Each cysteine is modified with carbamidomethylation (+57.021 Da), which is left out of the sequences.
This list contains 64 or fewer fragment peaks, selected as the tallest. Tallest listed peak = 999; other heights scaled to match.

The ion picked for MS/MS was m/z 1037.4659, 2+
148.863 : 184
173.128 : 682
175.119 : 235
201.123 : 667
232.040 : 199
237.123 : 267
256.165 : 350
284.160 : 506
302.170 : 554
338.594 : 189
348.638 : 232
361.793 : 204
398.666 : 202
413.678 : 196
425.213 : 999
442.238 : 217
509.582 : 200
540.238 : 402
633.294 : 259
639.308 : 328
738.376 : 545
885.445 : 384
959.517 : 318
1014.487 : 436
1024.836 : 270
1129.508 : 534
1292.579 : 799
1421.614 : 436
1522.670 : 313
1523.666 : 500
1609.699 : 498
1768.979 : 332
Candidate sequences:
#1 SLTYSTEYDEFVVDSYR, probability 99%
Molecular formula: C93H132N20O34; Calculated monoisotopic mass: 2072.9215 Da; Share of listed intensity explained: 71%; Backbone bonds with an ion: 14 of 16; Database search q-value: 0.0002; Protein: Malic enzyme (ME1, A0A671WGN2); Species: Sparus aurata; Neutral mass: 2072.917 Da
Fragment annotation:
- 173.128: a2+
- 175.119: y1+
- 201.123: b2+
- 284.160: b3-H2O+
- 302.170: b3+
- 425.213: y3+
- 540.238: y4+
- 639.308: y5+
- 738.376: y6+
- 885.445: y7+
- 1014.487: y8+
- 1129.508: y9+
- 1292.579: y10+
- 1421.614: y11+
- 1522.670: y12+
- 1523.666: y12+ isotope
- 1609.699: y13+

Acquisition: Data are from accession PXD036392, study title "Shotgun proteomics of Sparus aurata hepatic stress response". The biological material was derived from Sparus aurata. Protein digestion was performed with trypsin. What were the spectra measured on? Q Exactive.